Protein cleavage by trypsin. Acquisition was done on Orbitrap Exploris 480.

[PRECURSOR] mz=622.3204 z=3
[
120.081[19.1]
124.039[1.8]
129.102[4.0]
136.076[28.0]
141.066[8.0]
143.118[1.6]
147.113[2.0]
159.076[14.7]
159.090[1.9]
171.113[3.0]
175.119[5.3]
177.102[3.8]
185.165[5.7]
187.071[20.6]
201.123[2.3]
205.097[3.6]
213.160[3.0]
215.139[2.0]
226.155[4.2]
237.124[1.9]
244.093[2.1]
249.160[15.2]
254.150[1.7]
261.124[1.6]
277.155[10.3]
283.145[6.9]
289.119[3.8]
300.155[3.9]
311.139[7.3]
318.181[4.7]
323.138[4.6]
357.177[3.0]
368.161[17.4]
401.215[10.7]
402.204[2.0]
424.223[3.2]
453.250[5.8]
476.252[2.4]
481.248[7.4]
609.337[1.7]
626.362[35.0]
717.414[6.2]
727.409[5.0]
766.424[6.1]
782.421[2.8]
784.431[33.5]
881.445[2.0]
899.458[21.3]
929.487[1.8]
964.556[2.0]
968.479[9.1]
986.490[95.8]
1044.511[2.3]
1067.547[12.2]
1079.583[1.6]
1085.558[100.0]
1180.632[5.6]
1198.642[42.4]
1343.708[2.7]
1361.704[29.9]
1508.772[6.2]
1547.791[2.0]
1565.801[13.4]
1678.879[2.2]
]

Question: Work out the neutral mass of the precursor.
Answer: 1863.939 Da, obtained as 3 × (m/z − 1.00728).

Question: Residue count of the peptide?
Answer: Residues: 17.

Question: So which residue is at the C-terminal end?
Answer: Arginine (R).

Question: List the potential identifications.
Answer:
- GELGFYIVSN[Deamidated]GTPKPER: 0.99

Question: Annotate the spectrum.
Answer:
- y10, 1085.558
- y9, 986.490
- y11, 1198.642
- y5, 626.362
- y7, 784.431
- y12, 1361.704
- imm. Y, 136.076
- y8, 899.458
- b2, 187.071
- imm. F, 120.081
- int GFY, 368.161
- int YI-CO, 249.160
- a2, 159.076
- y14, 1565.801
- y10-H2O, 1067.547
- y3, 401.215
- int YI, 277.155
- y9-H2O, 968.479
- int LGFY, 481.248
- int FY, 311.139
- int FY-CO, 283.145
- y13, 1508.772
- y7-H2O, 766.424
- int IV-CO, 185.165
- y11-H2O, 1180.632
- y1, 175.119
- y6, 727.409
- int LGF, 318.181
- int PK, 226.155
- b3, 300.155
- int GF-CO, 177.102
- int GF, 205.097
- int FYI, 424.223
- int IV, 213.160
- b4, 357.177
- int LG, 171.113
- y15, 1678.879
- y14-H2O, 1547.791
- y8-H2O, 881.445
- y5-NH3, 609.337
- int LG-CO, 143.118

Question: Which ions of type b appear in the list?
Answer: b2, b3 and b4.

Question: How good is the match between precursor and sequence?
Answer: The m/z calculates to 622.3195, so the error is +1.4 ppm.